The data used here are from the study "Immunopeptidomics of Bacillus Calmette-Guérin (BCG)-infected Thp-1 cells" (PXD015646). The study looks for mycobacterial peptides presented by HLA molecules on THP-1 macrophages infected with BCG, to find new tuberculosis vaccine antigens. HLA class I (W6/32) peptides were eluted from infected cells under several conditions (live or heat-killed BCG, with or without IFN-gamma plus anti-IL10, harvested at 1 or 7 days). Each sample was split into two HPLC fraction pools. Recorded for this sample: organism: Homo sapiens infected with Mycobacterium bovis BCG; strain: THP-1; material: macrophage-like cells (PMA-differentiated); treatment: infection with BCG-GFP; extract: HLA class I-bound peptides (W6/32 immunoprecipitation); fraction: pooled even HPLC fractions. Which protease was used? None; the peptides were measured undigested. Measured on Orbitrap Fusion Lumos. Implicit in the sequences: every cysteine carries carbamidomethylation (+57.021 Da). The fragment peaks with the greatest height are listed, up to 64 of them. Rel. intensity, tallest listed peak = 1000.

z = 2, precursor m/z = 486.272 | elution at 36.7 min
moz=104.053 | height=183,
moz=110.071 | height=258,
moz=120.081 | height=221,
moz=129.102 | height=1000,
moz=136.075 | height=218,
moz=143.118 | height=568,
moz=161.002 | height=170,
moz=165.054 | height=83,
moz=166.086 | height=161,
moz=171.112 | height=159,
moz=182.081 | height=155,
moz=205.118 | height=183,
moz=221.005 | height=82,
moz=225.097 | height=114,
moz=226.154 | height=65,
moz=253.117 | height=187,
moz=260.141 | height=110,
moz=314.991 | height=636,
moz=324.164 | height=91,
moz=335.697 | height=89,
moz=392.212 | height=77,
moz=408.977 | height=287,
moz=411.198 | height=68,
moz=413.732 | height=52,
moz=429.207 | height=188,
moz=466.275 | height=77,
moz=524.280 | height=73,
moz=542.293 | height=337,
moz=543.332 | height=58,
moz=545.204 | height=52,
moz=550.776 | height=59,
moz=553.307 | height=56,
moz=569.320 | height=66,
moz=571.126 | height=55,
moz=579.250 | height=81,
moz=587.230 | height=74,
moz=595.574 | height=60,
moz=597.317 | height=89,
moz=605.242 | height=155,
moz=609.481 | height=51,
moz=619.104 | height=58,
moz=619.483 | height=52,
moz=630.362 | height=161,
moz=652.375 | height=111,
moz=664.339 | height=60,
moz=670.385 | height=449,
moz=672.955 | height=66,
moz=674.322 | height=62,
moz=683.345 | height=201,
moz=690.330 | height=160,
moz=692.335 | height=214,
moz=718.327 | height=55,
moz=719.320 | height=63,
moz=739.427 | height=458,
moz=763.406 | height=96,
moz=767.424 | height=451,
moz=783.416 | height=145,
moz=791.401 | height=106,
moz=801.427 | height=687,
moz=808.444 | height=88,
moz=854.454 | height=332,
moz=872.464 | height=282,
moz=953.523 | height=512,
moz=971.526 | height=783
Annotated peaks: 104.053 -> imm. M, 110.071 -> imm. H, 143.118 -> a2, 171.112 -> b2, 205.118 -> y2, 324.164 -> y3-H2O, 335.697 -> y6++, 392.212 -> y7-H2O++, 411.198 -> y4-H2O, 429.207 -> y4, 466.275 -> int(KISH), 524.280 -> y5-H2O, 542.293 -> y5, 543.332 -> b5, 630.362 -> b6, 652.375 -> y6-H2O, 670.385 -> y6, 739.427 -> a7, 767.424 -> b7, 783.416 -> y7-H2O, 801.427 -> y7, 854.454 -> b8, 971.526 -> parent
Peptide: GLMKISHSV, probability 0.99
Calculated mass: 970.5270 Da
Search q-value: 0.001